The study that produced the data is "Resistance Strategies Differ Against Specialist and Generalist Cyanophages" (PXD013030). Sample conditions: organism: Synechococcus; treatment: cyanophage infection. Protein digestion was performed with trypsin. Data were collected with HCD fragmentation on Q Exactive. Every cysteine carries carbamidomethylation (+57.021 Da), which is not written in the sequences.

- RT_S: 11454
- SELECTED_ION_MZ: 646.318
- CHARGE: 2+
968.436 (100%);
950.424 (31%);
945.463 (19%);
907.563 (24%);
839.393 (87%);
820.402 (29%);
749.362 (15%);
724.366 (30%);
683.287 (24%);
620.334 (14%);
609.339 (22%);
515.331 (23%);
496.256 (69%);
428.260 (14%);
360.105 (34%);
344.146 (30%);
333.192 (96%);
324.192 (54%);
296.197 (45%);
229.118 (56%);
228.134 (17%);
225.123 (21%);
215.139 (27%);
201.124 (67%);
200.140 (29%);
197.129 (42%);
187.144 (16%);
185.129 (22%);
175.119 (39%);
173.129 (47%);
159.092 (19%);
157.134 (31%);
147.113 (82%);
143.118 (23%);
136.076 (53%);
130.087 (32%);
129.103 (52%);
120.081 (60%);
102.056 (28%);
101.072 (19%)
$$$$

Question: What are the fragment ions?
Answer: 968.436 -> y7, 333.192 -> y2, 839.393 -> y6, 147.113 -> y1, 496.256 -> y3, 201.124 -> internal-VE-CO, 229.118 -> internal-VE, 324.192 -> b3, 136.076 -> imm(Y), 129.103 -> y1-H2O, 296.197 -> a3, 197.129 -> a2, 360.105 -> internal-EDD, 130.087 -> y1-NH3, 950.424 -> y7-H2O, 344.146 -> internal-VED, 724.366 -> y5, 102.056 -> imm(E), 683.287 -> b6, 609.339 -> y4, 225.123 -> b2, 159.092 -> imm(W), 101.072 -> imm(Q)

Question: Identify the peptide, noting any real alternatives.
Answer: [Gln->pyro-Glu]-QLVEDDIYWK
Reliability: 99%

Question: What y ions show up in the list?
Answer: y1, y2, y3, y4, y5, y6 and y7.

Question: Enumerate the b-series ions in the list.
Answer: b2, b3 and b6.